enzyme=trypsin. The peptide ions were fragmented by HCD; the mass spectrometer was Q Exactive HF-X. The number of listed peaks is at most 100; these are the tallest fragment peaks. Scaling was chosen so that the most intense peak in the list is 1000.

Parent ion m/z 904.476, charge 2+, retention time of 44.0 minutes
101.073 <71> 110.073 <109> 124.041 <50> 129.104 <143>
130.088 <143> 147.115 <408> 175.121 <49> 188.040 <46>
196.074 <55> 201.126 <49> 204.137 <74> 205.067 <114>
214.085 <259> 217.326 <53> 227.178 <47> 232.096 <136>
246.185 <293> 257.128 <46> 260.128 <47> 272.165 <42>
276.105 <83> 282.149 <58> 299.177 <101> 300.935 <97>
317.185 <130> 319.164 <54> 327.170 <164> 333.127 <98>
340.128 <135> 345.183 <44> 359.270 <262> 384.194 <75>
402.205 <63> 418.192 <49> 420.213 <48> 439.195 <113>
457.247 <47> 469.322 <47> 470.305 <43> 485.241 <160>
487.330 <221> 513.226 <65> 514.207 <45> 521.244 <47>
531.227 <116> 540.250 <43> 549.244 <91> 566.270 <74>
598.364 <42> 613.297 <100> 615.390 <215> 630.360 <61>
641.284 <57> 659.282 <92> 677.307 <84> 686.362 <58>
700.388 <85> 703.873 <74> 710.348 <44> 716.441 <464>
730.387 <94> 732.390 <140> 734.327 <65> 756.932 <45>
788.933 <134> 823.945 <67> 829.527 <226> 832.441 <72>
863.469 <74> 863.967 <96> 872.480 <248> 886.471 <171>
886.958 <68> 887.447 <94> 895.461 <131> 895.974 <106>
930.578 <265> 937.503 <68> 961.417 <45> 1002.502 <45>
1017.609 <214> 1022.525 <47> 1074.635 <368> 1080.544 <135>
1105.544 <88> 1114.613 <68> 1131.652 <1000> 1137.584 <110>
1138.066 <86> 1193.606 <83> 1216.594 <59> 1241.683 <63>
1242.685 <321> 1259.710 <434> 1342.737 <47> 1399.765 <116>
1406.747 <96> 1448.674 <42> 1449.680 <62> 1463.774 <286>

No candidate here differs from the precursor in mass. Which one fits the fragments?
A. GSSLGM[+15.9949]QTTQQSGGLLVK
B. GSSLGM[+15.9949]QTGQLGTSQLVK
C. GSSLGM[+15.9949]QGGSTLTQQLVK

C fits best.

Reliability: secure, 99%
Peak annotations: 101.073 imm Q | 129.104 y1-H2O | 130.088 y1-NH3 | 147.115 y1 | 201.126 int. SL | 205.067 int. GM[+15.9949] | 214.085 b3-H2O | 232.096 b3 | 246.185 y2 | 257.128 int. QQ | 276.105 int. M[+15.9949]Q | 317.185 a4 | 327.170 b4-H2O | 333.127 int. GM[+15.9949]Q | 345.183 b4 | 359.270 y3 | 384.194 b5-H2O | 402.205 b5 | 469.322 y4-H2O | 470.305 y4-NH3 | 485.241 b6-CH4SO | 487.330 y4 | 521.244 a6 | 531.227 b6-H2O | 549.244 b6 | 598.364 y5-NH3 | 615.390 y5 | 630.360 y12 2+ | 677.307 b7 | 700.388 y14-CH4SO 2+ | 703.873 y13 2+ | 716.441 y6 | 732.390 y14 2+ | 734.327 b8 | 756.932 y15-CH4SO 2+ | 788.933 y15 2+ | 823.945 y16-NH3 2+ | 829.527 y7 | 832.441 y16 2+ | 872.480 parent-CH4SO 2+ | 895.461 parent-H2O 2+ | 895.974 parent-NH3 2+ | 930.578 y8 | 961.417 b11-H2O | 1017.609 y9 | 1074.635 y10 | 1114.613 y11-NH3 | 1131.652 y11 | 1242.685 y12-NH3 | 1259.710 y12 | 1399.765 y14-CH4SO | 1406.747 y13 | 1449.680 b15 | 1463.774 y14